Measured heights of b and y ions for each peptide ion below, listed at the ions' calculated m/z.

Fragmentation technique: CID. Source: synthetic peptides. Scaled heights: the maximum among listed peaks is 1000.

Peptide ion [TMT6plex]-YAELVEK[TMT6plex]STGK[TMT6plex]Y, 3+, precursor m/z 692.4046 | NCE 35
<393.234, 229> (b1)
<464.271, 243> (b2)
<539.339, 43> (y2)
<571.353, 986> (y6²⁺)
<593.313, 757> (b3)
<596.361, 286> (y3)
<635.874, 443> (y7²⁺)
<646.387, 686> (b7²⁺)
<685.408, 229> (y8²⁺)
<697.408, 143> (y4)
<706.397, 343> (b4)
<740.427, 214> (b9²⁺)
<741.950, 586> (y9²⁺)
<768.937, 86> (b10²⁺)
<784.440, 428> (y5)
<805.466, 300> (b5)
<806.472, 486> (y10²⁺)
<841.990, 1000> (y11²⁺)
<934.508, 471> (b6)
<947.566, 29> (b11²⁺)
<1141.698, 57> (y6)
<1270.741, 29> (y7)
<1291.766, 29> (b7)

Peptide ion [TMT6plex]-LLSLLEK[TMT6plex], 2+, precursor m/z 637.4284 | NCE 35
<343.254, 770> (b1)
<376.276, 620> (y1)
<456.338, 600> (b2)
<505.318, 540> (y2)
<543.370, 520> (b3)
<618.402, 580> (y3)
<656.454, 420> (b4)
<731.486, 400> (y4)
<769.539, 420> (b5)
<818.518, 1000> (y5)
<898.581, 430> (b6)
<931.603, 850> (y6)

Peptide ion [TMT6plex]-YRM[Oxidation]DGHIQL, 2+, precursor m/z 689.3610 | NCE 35
<260.160, 80> (y2)
<373.245, 100> (y3)
<393.234, 40> (b1)
<406.202, 60> (b4²⁺)
<493.248, 20> (y8²⁺)
<503.242, 470> (b6²⁺)
<510.303, 60> (y4)
<549.335, 130> (b2)
<559.784, 720> (b7²⁺)
<567.325, 810> (y5)
<623.814, 930> (b8²⁺)
<682.352, 50> (y6)
<696.370, 10> (b3)
<811.397, 1000> (b4)
<829.387, 20> (y7)
<868.418, 50> (b5)
<985.488, 30> (y8)
<1005.477, 130> (b6)
<1118.561, 190> (b7)

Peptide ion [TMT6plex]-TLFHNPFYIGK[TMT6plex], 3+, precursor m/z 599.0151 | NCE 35
<188.642, 10> (y1²⁺)
<217.152, 40> (y2²⁺)
<331.218, 10> (b1)
<355.226, 10> (y4²⁺)
<364.718, 180> (b4²⁺)
<376.276, 180> (y1)
<421.740, 810> (b5²⁺)
<428.760, 20> (y5²⁺)
<433.297, 780> (y2)
<444.302, 20> (b2)
<470.266, 200> (b6²⁺)
<477.287, 350> (y6²⁺)
<534.308, 150> (y7²⁺)
<543.800, 800> (b7²⁺)
<546.381, 600> (y3)
<591.370, 130> (b3)
<602.837, 10> (y8²⁺)
<625.332, 1000> (b8²⁺)
<676.372, 10> (y9²⁺)
<681.874, 590> (b9²⁺)
<709.445, 550> (y4)
<710.385, 280> (b10²⁺)
<728.429, 180> (b4)
<732.914, 20> (y10²⁺)
<842.472, 380> (b5)
<856.513, 60> (y5)
<953.566, 310> (y6)
<1067.609, 10> (y7)

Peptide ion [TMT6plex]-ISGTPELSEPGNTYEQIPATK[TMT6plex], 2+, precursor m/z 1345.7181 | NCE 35
<376.276, 10> (y1)
<430.286, 30> (b2)
<477.323, 60> (y2)
<487.308, 40> (b3)
<548.361, 20> (y3)
<588.355, 190> (b4)
<645.413, 1000> (y4)
<758.497, 110> (y5)
<774.417, 20> (y12²⁺)
<814.451, 190> (b6)
<886.556, 100> (y6)
<927.535, 190> (b7)
<1014.567, 180> (b8)
<1015.599, 100> (y7)
<1052.044, 20> (y17²⁺)
<1143.609, 740> (b9)
<1178.662, 90> (y8)
<1240.662, 10> (b10)
<1279.710, 90> (y9)
<1297.684, 30> (b11)
<1393.752, 40> (y10)
<1411.727, 80> (b12)
<1450.774, 40> (y11)
<1512.774, 50> (b13)
<1547.827, 790> (y12)
<1675.838, 50> (b14)
<1676.869, 80> (y13)
<1763.901, 120> (y14)
<1804.880, 100> (b15)
<1876.985, 70> (y15)
<1932.939, 200> (b16)

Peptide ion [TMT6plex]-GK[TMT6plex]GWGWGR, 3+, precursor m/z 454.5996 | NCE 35
<175.119, 130> (y1)
<232.140, 90> (y2)
<287.192, 30> (b1)
<322.728, 70> (b2²⁺)
<351.239, 100> (b3²⁺)
<359.675, 20> (y6²⁺)
<418.220, 30> (y3)
<444.279, 190> (b4²⁺)
<472.790, 550> (b5²⁺)
<475.241, 120> (y4)
<538.304, 70> (y7²⁺)
<565.829, 760> (b6²⁺)
<594.340, 1000> (b7²⁺)
<661.320, 30> (y5)
<701.471, 10> (b3)
<718.342, 70> (y6)
<944.572, 10> (b5)

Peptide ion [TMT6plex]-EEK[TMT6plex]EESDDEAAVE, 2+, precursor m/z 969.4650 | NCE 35
<359.213, 10> (b1)
<595.819, 10> (b6²⁺)
<653.332, 210> (b7²⁺)
<710.846, 420> (b8²⁺)
<775.367, 250> (b9²⁺)
<810.886, 440> (b10²⁺)
<845.513, 30> (b3)
<846.404, 1000> (b11²⁺)
<895.938, 640> (b12²⁺)
<1103.599, 20> (b5)
<1305.657, 10> (b7)
<1420.684, 20> (b8)
<1549.727, 10> (b9)
<1691.801, 10> (b11)